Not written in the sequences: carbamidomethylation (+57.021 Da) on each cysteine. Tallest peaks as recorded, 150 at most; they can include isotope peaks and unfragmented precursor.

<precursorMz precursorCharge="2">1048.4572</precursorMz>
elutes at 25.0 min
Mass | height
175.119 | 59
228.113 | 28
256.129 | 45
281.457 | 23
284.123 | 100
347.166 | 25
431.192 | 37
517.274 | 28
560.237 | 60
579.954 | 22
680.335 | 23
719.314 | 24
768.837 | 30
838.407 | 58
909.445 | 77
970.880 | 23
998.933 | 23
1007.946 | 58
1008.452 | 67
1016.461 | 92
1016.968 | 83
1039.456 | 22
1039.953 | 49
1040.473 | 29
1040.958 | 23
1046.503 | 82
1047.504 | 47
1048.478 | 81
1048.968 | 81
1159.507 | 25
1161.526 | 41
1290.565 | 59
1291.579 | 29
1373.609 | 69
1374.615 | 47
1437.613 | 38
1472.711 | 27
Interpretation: (+26)-QEFEVM(ox)EDHAGTYGLGDR
Match confidence: strong
Also possible: n/a
Precursor mass error: +2.2 ppm
Share of listed intensity explained: 71%
Cleavages seen: 13 of 17
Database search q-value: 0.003
Source protein: Microtubule-associated protein tau (MAPT, P10636)
Protein positions: 6-23
Neutral mass: 2094.900 Da
Peak labels:
- 175.119: y1
- 256.129: a2
- 284.123: b2
- 347.166: y3
- 431.192: b3
- 517.274: y5
- 560.237: b4
- 680.335: y6
- 719.314: y13++
- 768.837: y14++
- 838.407: y8
- 909.445: y9
- 1016.461: precursor-CH4SO++
- 1016.968: precursor-CH4SO++ isotope
- 1039.456: precursor-H2O++
- 1039.953: precursor-NH3++
- 1046.503: y10
- 1047.504: y10 isotope
- 1161.526: y11
- 1290.565: y12
- 1291.579: y12 isotope
- 1373.609: y13-CH4SO
- 1374.615: y13-CH4SO isotope
- 1437.613: y13

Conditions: The sample derives from Homo sapiens. Sample conditions: treatment: SAPK4 (MAPK13) kinase. Proteolysis: trypsin. Setup: Orbitrap Exploris 480, HCD.